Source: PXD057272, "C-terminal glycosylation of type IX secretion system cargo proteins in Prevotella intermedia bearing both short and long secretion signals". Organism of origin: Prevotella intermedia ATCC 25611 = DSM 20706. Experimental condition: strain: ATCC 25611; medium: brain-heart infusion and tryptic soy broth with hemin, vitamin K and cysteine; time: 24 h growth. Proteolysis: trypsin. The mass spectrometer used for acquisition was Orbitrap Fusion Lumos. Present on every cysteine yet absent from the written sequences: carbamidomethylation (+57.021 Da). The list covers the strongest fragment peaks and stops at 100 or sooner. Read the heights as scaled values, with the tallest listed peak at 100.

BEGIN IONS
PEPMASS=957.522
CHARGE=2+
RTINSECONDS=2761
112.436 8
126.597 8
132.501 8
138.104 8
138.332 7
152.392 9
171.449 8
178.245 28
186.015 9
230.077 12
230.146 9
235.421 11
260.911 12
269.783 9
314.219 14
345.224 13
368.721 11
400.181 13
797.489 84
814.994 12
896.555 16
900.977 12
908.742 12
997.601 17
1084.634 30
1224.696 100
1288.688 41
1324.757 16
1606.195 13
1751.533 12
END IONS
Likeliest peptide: ILGGDAVGM[+15.9949]STIPEVIVAR
Estimated probability: 90%
Modified residues: oxidation on M9
Elemental formula: C83H144N22O27S
Share of listed intensity explained: 43%
Backbone bonds with an ion: 6 of 18
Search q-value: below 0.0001
Protein: Purine nucleoside phosphorylase (D2S45_01150, A0A3R8G9Y3)
Residues: 200-218
Measured neutral mass: 1913.029 Da
Stretches of unproven order: L2-V7, G8-M9, I12-I16, V17-R19
Fragment ions: 345.224 y3, 896.555 y8, 997.601 y9, 1084.634 y10, 1288.688 y12, 900.977 y18++, 1224.696 y12-CH4SO, 230.077 GGD internal